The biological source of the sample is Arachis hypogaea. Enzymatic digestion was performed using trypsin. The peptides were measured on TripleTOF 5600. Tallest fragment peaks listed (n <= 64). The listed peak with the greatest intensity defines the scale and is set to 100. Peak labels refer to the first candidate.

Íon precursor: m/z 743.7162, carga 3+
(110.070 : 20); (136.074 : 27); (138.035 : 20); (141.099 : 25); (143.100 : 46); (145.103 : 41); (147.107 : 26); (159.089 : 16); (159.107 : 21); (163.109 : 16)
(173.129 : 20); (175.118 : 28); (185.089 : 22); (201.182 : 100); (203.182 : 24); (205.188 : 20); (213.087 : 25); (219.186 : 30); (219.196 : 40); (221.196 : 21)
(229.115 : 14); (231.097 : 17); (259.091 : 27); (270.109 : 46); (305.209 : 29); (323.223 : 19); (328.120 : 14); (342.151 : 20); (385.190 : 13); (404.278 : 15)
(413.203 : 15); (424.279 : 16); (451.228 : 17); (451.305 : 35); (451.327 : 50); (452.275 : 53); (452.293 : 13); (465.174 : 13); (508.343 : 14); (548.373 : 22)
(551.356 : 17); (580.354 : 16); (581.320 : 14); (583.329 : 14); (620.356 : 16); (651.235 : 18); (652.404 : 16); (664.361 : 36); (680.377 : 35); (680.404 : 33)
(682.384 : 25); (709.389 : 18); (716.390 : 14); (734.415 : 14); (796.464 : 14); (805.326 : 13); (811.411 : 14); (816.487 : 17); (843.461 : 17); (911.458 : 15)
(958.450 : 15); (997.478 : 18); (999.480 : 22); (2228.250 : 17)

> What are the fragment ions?
y1 = 451.327; y2 = 580.354; y3 = 709.389; b1 = 452.275; b2 = 551.356; b3 = 680.404; b4 = 843.461; a1 = 424.279; a3 = 652.404; Imm-Y = 136.074

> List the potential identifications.
[+304.2054]-FVEYDTNFSIEEK[+304.2054] 98%

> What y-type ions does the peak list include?
y1, y2 and y3.

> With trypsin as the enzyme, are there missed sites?
There are none.

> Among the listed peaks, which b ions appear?
b1, b2, b3 and b4.